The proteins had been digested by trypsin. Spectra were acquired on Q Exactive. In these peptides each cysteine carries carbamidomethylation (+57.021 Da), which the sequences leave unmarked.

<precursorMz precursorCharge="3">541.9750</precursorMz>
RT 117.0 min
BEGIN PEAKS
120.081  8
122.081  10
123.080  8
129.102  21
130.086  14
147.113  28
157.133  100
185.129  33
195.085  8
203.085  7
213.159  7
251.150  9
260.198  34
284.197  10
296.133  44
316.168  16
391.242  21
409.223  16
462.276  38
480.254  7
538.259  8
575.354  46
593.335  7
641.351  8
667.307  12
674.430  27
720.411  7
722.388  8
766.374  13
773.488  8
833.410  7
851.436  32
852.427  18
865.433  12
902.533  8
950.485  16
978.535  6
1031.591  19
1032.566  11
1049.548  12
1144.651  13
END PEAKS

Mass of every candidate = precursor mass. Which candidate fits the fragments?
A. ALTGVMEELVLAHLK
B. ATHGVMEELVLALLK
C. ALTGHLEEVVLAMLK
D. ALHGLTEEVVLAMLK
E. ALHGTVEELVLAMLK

ALTGHLEEVVLAMLK, candidate C. How many b and y ions does each candidate match? 4 for A, 2 for B, 18 for C, 16 for D and 12 for E.

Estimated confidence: 0.99
Peak assignments: {"y1-H2O+": 129.102, "y1-NH3+": 130.086, "y1+": 147.113, "a2+": 157.133, "b2+": 185.129, "internal-AM": 203.085, "internal-VL": 213.159, "internal-HL": 251.150, "y2+": 260.198, "internal-VLA": 284.197, "internal-TGH": 296.133, "internal-LAM": 316.168, "y3+": 391.242, "internal-LTGH": 409.223, "y4+": 462.276, "b5+": 480.254, "y5+": 575.354, "b6+": 593.335, "y6+": 674.430, "y13++": 720.411, "b7+": 722.388, "y7+": 773.488, "b8-H2O+": 833.410, "b8+": 851.436, "y8+": 902.533, "b9+": 950.485, "y9+": 1031.591, "b10+": 1049.548, "y10+": 1144.651}